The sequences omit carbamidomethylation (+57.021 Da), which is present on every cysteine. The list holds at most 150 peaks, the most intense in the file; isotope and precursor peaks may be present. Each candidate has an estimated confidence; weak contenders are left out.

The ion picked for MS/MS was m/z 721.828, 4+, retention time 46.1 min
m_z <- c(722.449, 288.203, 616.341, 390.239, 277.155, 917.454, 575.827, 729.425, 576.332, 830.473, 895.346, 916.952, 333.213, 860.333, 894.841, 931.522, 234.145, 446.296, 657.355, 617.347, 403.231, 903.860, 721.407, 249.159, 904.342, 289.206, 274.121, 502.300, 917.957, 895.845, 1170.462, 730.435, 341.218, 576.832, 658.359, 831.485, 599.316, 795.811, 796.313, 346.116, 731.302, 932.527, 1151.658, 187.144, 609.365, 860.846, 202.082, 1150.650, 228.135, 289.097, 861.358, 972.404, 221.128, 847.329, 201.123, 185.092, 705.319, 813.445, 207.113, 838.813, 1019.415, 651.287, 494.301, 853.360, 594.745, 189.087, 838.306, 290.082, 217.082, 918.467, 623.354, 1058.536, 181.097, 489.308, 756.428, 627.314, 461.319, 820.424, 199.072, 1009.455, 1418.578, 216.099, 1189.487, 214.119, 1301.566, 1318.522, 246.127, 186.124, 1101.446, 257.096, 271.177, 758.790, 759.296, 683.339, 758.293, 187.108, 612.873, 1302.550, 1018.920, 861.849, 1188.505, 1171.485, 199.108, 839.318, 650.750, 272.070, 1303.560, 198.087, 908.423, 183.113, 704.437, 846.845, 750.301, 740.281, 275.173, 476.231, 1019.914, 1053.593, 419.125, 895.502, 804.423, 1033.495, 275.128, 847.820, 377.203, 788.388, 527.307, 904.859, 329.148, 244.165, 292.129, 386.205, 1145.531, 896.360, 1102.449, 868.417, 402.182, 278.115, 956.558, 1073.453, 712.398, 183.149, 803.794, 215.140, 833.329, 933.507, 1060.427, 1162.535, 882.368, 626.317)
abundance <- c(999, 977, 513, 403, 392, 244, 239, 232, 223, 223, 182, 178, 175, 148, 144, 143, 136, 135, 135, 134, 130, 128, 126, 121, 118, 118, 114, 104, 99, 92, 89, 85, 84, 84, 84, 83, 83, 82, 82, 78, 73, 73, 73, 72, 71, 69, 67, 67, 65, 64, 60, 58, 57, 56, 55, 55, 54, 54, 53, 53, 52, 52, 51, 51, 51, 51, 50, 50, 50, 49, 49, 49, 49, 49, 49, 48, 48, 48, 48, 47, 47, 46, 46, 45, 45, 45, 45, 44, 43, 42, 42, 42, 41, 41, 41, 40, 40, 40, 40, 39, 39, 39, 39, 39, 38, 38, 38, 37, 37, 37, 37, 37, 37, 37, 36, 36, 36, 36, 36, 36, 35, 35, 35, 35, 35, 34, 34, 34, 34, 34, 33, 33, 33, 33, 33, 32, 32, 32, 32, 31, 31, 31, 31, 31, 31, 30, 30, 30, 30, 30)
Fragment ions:
m/z 288.203: y2 +IR
m/z 403.231: y3 +D
m/z 502.300: y4 +V
m/z 616.341: y5 +N
m/z 729.425: y6 +L
m/z 830.473: y7 +T
m/z 931.522: y8 +T
m/z 274.121: b2 +IC
m/z 402.182: b3 +Q
m/z 853.360: b7
m/z 1009.455: b8 +R
m/z 1301.566: b10 +YE
m/z 651.287: b10^2
m/z 731.302: b11^2 +C
m/z 795.811: b12^2 +E
m/z 860.333: b13^2 +E
m/z 903.860: b14^2 +S
m/z 271.177: y2-NH3
m/z 386.205: y3-NH3
m/z 599.316: y5-NH3
m/z 712.398: y6-NH3
m/z 813.445: y7-NH3
m/z 894.841: b14-H2O^2
m/z 895.346: b14-NH3^2
m/z 1018.920: b16-H2O^2
m/z 246.127: a2
m/z 329.148: internal NVD
m/z 419.125: internal ECE
m/z 289.206: y2 M+1
m/z 617.347: y5 M+1
m/z 730.435: y6 M+1
m/z 796.313: b12^2 M+1
m/z 895.845: b14-NH3^2 M+1
m/z 932.527: y8 M+1
m/z 1019.415: b16-H2O^2 M+1
m/z 1019.914: b16-H2O^2 M+2
ID: ICQGCPHRYECEESFTTLNVDIR [0.99]
PTMs: only the fixed ones | Chemical formula: C120H186N36O41S3 | Calculated mass: 2883.2738 Da | Backbone bonds with an ion: 16 of 22 | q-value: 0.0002 | Order taken from the database: I1-C2, G4-H7, Y9-E10, I22-R23

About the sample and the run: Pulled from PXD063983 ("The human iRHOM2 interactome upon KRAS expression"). The sample material stems from Homo sapiens. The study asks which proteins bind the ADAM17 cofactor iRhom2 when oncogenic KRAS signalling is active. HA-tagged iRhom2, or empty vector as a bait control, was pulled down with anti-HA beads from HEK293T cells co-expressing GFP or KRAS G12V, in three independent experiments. Sample conditions: material: cells (anti-HA immunoprecipitate); genotype: HA-iRhom2 wild type; treatment: KRAS G12V expression; medium: DMEM high glucose with 10% FBS; extract: anti-HA pull-down, on-bead tryptic digest. The digesting enzyme was trypsin. Acquisition details: instrument Q Exactive, fragmentation HCD.